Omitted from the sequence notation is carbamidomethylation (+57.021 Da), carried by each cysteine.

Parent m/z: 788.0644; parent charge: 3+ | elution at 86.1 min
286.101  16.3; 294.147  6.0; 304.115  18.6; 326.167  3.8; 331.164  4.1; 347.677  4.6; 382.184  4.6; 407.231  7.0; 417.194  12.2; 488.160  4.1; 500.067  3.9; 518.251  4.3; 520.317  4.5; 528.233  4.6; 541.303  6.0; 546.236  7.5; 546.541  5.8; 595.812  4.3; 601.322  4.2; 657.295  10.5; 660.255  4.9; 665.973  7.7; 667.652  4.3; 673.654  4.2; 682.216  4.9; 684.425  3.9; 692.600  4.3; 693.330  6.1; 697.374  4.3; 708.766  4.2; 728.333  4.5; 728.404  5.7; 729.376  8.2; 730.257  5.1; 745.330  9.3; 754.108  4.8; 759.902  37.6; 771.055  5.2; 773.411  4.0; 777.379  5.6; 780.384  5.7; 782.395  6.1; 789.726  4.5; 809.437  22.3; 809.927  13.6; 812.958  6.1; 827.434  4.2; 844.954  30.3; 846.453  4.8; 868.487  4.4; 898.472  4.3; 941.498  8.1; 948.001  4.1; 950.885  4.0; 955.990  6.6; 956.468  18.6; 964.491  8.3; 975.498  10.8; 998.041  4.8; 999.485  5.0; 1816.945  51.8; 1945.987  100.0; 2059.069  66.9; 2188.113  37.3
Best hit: SSEIEQAVQSLDRNGIDLLM[Oxidation]K
Assignment confidence: confident
Modified residues: oxidation on M20
Calculated mass: 2361.1846 Da
Intensity explained: 64%
Backbone bonds with an ion: 11 of 20
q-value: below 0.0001
Protein: Actin-related protein 2/3 complex subunit 5-like protein (ARPC5L, Q5E963)
Location: 90-110
Organism: Bos taurus
Neutral mass: 2361.171 Da
Stretches of unproven order: Q9-L11, D12-D17, M20-K21
Fragment annotation: 286.101: b(3)-18 | 294.147: y(2) | 304.115: b(3) | 407.231: y(3) | 417.194: b(4) | 520.317: y(4) | 528.233: b(5)-18 | 546.236: b(5) | 595.812: y(10)^2 | 684.425: y(6)-64 | 745.330: b(7) | 759.902: y(13)^2 | 782.395: precursor-17^3 | 809.437: y(14)^2 | 844.954: y(15)^2 | 964.491: y(17)-18^2 | 1816.945: y(16) | 1945.987: y(17) | 2059.069: y(18) | 2188.113: y(19)

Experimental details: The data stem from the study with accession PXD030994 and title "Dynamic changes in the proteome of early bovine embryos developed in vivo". Organism(s): Bos taurus. Conditions of this sample: strain: Holstein (donor dams); material: pooled embryos; setting: developed in vivo; time: 8-12 cell stage. Proteolysis: trypsin. Recorded on timsTOF Pro.